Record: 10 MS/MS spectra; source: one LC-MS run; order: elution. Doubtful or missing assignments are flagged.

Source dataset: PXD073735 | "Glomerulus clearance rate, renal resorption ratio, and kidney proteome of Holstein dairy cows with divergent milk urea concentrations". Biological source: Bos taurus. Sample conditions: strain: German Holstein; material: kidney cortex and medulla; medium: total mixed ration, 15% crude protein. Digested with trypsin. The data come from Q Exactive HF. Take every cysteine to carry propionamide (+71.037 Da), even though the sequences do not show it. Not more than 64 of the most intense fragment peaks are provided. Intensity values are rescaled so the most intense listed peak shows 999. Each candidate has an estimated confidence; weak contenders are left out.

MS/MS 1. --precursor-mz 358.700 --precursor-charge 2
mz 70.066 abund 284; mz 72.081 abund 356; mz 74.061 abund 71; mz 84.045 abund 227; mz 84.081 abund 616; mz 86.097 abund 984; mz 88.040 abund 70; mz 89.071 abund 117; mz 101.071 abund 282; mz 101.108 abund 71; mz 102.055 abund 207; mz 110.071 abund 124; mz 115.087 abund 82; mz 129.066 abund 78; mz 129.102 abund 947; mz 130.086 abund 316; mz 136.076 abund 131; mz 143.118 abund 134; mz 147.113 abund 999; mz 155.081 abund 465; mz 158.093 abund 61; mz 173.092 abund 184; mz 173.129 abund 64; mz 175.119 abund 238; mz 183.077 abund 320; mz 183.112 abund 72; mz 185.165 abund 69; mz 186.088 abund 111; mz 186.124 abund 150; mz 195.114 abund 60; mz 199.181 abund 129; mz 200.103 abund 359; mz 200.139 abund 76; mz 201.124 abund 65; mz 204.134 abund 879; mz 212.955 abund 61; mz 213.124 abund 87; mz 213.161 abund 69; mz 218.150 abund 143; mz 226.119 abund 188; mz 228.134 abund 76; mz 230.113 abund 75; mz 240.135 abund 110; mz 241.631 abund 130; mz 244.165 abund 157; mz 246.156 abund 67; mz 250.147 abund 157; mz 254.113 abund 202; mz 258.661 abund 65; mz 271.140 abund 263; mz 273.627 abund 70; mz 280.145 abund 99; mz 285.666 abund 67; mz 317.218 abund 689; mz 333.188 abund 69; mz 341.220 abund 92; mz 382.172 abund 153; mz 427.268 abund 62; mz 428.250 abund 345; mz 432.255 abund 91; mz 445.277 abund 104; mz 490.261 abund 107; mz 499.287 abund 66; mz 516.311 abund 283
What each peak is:
* 147.113 = y1
* 204.134 = y2
* 317.218 = y3
* 445.277 = y4
* 516.311 = y5
* 258.661 = y5²⁺
* 129.102 = y1-H2O
* 130.086 = y1-NH3
* 186.124 = y2-H2O
* 427.268 = y4-H2O
* 428.250 = y4-NH3
* 499.287 = y5-NH3
* 250.147 = y5-NH3²⁺
* 285.666 = y6-NH3²⁺
* 183.077 = b2-H2O
* 254.113 = b3-H2O
* 382.172 = b4-H2O
* 102.055 = a1
* 173.092 = a2
* 200.103 = int AQ
* 271.140 = int AAQ
* 84.045 = imm. E-H2O
* 84.081 = imm. K-NH3
* 86.097 = imm. L/I
* 101.071 = imm. Q
* 101.108 = imm. K
Peptide call: EAAQLGK 0.95
Intensity explained: 66%

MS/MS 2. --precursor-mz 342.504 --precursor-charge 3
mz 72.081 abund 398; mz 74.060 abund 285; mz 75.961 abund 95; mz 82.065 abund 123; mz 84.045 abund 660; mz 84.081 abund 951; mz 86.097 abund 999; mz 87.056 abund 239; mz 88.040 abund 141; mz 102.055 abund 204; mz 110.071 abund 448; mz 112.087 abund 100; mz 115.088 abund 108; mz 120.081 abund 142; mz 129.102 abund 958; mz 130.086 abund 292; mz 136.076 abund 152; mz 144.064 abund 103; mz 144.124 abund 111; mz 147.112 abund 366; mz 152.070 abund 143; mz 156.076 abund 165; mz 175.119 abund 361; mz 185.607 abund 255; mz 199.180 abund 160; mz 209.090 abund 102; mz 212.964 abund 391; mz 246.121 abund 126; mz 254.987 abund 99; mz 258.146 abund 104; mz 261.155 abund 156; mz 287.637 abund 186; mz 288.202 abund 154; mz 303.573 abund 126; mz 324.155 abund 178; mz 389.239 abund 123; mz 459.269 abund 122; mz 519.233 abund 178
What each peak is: no ion series assigned
Peptide call: no confident match

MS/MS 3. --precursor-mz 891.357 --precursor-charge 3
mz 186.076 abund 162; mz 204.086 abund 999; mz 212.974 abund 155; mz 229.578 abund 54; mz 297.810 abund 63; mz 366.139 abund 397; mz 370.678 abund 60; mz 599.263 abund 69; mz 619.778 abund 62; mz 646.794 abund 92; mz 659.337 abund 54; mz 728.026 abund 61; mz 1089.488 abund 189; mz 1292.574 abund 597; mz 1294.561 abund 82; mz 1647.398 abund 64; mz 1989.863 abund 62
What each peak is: no ion series assigned
Peptide call: unidentified

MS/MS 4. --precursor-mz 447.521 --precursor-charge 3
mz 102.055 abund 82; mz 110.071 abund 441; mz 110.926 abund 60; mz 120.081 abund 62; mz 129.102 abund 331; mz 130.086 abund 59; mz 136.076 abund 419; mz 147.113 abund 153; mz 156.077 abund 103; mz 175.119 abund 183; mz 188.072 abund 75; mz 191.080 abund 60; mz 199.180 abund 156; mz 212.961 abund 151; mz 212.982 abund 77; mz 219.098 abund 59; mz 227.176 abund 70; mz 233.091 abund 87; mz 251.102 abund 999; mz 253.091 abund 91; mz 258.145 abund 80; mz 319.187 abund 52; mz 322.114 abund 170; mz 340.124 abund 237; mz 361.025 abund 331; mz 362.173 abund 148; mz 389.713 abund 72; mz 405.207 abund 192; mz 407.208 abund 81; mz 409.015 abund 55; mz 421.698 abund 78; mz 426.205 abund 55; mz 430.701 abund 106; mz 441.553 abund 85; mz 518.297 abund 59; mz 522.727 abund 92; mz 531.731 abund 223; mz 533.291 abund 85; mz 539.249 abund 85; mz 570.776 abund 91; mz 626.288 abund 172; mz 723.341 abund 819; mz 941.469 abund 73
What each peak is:
* 175.119 = y1
* 539.249 = y5
* 626.288 = y6
* 723.341 = y7
* 362.173 = y7²⁺
* 430.701 = y8²⁺
* 531.731 = y10²⁺
* 407.208 = y3-H2O
* 421.698 = y8-H2O²⁺
* 522.727 = y10-H2O²⁺
* 251.102 = a2
* 253.091 = int DH
* 322.114 = int SDH-H2O
* 340.124 = int SDH
* 110.071 = imm. H
* 136.076 = imm. Y
Peptide call: DYSDHPSGGSYR 0.95
Intensity explained: 61%

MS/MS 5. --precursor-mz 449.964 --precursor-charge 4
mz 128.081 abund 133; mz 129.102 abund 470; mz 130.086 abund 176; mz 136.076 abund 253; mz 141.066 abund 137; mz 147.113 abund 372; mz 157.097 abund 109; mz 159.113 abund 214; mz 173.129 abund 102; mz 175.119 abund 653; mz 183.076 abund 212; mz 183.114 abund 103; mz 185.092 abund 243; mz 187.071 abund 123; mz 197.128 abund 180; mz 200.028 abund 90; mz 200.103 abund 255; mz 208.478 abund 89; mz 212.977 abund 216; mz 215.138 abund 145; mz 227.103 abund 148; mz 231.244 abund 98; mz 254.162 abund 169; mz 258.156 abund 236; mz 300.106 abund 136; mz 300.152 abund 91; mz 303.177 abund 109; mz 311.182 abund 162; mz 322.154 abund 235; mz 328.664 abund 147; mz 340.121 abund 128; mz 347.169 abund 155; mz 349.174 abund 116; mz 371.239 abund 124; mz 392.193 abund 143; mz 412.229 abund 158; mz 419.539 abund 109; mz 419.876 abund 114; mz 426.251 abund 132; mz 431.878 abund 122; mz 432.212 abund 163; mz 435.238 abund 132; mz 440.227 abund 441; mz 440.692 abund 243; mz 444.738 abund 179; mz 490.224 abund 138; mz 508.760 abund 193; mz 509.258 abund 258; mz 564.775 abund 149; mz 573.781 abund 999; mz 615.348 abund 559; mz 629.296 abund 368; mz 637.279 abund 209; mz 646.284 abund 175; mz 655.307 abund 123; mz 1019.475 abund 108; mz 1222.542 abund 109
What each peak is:
* 175.119 = y1
* 322.154 = y2
* 435.238 = y3
* 508.760 = y10²⁺
* 254.162 = b2
* 311.182 = b3
* 440.227 = b4
* 646.284 = b13²⁺
* 258.156 = y2-CH4SO
* 371.239 = y3-CH4SO
* 637.279 = b13-H2O²⁺
* 412.229 = a4
Peptide call: RPGEPEDAHTGSGAIM(ox)R 0.80; or something unlisted 0.20

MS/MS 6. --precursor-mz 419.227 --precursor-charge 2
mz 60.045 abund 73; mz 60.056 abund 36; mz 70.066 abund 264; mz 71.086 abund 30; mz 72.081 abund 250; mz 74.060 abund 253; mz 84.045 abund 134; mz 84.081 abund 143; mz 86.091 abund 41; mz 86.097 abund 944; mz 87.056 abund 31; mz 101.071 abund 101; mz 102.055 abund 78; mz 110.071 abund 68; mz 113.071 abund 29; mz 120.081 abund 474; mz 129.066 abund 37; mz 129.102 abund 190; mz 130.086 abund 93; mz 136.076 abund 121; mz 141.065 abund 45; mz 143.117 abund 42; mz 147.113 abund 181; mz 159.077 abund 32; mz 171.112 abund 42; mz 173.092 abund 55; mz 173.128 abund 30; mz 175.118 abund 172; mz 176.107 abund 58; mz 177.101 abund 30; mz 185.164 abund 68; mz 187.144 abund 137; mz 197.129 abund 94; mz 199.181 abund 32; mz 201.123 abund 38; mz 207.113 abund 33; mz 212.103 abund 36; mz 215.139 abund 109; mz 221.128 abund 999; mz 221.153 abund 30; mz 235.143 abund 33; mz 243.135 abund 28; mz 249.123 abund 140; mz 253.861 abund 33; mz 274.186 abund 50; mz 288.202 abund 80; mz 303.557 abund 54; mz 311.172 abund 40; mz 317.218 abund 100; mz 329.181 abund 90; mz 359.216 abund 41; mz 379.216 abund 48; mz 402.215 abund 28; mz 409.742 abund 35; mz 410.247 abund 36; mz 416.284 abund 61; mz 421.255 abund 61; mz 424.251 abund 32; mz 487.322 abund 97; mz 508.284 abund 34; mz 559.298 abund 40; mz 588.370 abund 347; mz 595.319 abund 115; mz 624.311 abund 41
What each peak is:
* 175.118 = y1
* 274.186 = y2
* 421.255 = y3
* 508.284 = y4
* 595.319 = y5
* 243.135 = b2
* 102.055 = a1
* 215.139 = a2
* 60.045 = imm. S
* 72.081 = imm. V
* 84.045 = imm. E-H2O
* 86.097 = imm. L/I
* 120.081 = imm. F
Peptide call: ELSSFVR 0.65; or something unlisted 0.35

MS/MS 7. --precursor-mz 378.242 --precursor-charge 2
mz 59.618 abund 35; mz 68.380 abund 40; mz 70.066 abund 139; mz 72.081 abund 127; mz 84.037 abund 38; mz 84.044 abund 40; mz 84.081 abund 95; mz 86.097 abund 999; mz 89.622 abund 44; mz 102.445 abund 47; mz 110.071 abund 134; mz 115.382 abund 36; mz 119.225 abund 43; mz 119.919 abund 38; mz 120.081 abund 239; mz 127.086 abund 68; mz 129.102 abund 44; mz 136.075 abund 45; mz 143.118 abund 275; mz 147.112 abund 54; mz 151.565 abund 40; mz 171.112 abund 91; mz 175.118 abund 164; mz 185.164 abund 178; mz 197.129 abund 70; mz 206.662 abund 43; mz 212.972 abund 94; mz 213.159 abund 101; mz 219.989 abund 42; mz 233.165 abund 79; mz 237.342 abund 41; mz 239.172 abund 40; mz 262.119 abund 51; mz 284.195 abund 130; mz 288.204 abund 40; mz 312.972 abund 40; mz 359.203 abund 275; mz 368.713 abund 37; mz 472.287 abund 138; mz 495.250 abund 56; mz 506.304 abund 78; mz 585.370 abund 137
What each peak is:
* 175.118 = y1
* 359.203 = y3
* 472.287 = y4
* 585.370 = y5
* 171.112 = b2
* 284.195 = b3
* 143.118 = a2
* 70.066 = imm. P
* 86.097 = imm. L/I
Peptide call: GLLLPSR 0.30; or something unlisted 0.70

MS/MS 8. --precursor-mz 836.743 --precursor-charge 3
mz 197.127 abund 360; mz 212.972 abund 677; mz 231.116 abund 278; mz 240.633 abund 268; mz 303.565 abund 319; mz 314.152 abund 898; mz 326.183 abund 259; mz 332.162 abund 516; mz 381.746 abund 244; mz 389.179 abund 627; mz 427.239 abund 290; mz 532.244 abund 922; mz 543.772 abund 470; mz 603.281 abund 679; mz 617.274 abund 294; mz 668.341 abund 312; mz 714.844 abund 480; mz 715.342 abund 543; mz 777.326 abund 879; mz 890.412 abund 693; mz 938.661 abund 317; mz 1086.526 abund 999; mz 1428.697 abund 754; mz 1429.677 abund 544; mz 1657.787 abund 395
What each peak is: no ion series assigned
Peptide call: unidentified

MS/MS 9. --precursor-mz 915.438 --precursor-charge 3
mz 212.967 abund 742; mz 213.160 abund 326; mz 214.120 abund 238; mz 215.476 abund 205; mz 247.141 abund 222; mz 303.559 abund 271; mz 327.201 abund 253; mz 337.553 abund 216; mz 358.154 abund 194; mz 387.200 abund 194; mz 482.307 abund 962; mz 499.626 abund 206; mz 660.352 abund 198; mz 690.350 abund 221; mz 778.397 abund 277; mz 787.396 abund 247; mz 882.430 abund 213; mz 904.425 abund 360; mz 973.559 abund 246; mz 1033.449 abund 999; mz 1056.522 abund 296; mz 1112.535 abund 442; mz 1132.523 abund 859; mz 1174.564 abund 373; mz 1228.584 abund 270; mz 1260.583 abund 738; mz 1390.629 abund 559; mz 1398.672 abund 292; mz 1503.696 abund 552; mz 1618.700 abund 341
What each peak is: no ion series assigned
Peptide call: no peptide assigned

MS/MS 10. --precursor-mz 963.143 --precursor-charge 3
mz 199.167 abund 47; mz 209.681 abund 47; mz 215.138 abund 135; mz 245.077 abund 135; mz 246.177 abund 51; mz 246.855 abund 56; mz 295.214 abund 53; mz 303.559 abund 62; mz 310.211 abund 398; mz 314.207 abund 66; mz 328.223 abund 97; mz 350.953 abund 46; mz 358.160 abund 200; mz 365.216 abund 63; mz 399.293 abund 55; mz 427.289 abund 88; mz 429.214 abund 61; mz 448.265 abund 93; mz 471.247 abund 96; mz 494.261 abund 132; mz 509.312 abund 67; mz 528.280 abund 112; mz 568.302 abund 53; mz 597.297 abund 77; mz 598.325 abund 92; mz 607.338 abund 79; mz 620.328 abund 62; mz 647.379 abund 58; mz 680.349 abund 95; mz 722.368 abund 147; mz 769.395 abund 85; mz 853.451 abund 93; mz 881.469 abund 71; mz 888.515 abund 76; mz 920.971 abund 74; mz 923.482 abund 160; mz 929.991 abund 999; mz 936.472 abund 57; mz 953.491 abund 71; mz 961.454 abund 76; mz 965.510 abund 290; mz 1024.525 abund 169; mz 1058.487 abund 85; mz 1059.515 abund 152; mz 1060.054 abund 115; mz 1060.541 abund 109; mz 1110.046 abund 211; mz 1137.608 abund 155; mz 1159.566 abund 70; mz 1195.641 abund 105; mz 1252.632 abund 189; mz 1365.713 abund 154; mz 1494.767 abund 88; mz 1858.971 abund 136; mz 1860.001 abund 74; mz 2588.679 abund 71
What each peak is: no ion series assigned
Peptide call: unknown